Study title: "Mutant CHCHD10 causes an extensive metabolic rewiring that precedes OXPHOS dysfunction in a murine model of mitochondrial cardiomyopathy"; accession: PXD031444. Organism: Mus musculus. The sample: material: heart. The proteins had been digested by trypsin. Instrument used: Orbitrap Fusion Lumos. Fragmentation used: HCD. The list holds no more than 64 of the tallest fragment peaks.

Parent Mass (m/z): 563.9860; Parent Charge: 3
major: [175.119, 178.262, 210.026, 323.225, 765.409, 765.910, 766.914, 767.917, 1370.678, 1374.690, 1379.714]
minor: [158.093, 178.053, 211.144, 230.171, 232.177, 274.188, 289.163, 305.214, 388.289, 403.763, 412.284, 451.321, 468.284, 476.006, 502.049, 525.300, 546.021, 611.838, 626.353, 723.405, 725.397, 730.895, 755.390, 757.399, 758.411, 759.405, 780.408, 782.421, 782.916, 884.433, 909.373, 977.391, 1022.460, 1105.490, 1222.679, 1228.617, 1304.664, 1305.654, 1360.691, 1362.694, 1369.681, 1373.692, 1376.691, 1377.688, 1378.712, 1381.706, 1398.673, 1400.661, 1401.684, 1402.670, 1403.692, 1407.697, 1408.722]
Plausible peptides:
1. [+304.2071]-YGTEEQK[+304.2071]AR (confidence 0.90)
Mods: a TMTpro tag on the N-terminus and a TMTpro tag on K7 | Elemental formula: C61[13C]14H122N16[15N]4O23 | Theoretical neutral mass: 1688.9343 Da | Explained intensity: 13% | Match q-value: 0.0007 | Order taken from the database: Q6-A8
Ion assignments:
| m/z | ion |
|---|---|
| 175.12 | y1 |
| 403.76 | y4^2 |
| 1222.68 | y8 |
| 611.84 | y8^2 |
| 468.28 | b1 |
| 525.30 | b2 |
| 626.35 | b3 |
| 755.39 | b4 |
| 884.43 | b5 |
| 758.41 | b8^2 |
| 158.09 | y1-17 |
| 305.21 | whole tag |